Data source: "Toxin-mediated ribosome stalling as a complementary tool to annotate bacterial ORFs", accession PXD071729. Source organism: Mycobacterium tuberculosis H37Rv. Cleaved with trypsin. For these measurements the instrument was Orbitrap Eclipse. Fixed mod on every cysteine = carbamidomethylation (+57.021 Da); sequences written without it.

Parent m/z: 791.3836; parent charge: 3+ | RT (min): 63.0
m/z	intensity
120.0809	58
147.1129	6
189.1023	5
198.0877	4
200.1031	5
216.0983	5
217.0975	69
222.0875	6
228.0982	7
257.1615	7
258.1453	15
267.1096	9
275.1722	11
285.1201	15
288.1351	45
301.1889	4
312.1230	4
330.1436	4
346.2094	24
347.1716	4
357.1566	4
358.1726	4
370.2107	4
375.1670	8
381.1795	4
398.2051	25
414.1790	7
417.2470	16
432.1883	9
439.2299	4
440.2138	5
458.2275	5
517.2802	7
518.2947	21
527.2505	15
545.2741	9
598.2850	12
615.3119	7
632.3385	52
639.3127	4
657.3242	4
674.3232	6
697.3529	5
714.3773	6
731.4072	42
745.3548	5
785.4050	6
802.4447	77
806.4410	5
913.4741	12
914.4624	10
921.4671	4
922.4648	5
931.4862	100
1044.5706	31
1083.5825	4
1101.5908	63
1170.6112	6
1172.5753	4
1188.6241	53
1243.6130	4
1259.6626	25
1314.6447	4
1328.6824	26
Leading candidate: QAEEATDTVLAANHDATTSSALR
Posterior probability: 90%
Chemical formula: C96H158N30O40
Theoretical neutral mass: 2371.1252 Da
Mass error: +1.6 ppm
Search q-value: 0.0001
Source protein: Holliday junction branch migration complex subunit RuvA (ruvA, P9WGW3)
Protein positions: 164-186
Fragment annotation: 806.4410 (y8), 921.4671 (y9), 1172.5753 (y11), 1243.6130 (y12), 1314.6447 (y13), 714.3773 (y14++), 922.4648 (y18++), 200.1031 (b2), 312.1230 (b3-NH3)